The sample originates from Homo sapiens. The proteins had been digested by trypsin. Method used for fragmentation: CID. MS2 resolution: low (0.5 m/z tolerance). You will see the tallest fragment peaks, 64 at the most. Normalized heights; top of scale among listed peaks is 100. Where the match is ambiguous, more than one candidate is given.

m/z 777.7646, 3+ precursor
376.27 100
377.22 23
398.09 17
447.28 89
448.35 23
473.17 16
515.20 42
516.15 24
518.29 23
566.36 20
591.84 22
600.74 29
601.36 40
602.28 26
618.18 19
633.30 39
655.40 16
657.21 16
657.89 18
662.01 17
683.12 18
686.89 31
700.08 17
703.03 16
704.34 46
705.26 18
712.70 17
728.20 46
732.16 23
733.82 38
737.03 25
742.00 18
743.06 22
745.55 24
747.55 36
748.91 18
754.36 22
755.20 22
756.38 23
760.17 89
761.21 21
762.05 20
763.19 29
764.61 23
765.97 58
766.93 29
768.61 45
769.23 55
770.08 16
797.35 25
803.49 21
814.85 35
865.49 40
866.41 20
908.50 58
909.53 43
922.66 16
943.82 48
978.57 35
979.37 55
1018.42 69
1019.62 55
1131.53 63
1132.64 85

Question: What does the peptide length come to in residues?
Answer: Number of residues: 18.

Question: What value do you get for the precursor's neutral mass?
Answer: Evaluating 3 × (m/z − 1.00728) gives 2330.272 Da.

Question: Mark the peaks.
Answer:
* 376.27 = y1+ +K(+229.16)
* 447.28 = y2+ +A
* 518.29 = y3+ +A
* 633.30 = y4+ +D
* 704.34 = y5+ +A
* 803.49 = y6+ +V
* 600.74 = y10++
* 657.21 = y11++ +L
* 515.20 = b2+ +(+229.16)-VW
* 1018.42 = b7+
* 1131.53 = b8+ +L
* 814.85 = b13++
* 978.57 = b17++
* 377.22 = y1+ 13C
* 448.35 = y2+ 13C
* 705.26 = y5+ 13C

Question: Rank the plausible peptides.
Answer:
* (+229.16)-VWFADGILPNGEVADAAK(+229.16) | confident, 99%

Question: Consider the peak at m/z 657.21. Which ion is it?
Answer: You are looking at y11++ at m/z 657.21, which corresponds to the last 11 residues (LPNGEVADAAK), charge 2+.

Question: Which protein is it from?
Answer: Zinc finger FYVE domain-containing protein 9 (ZFYVE9, O95405), residues 828 to 845.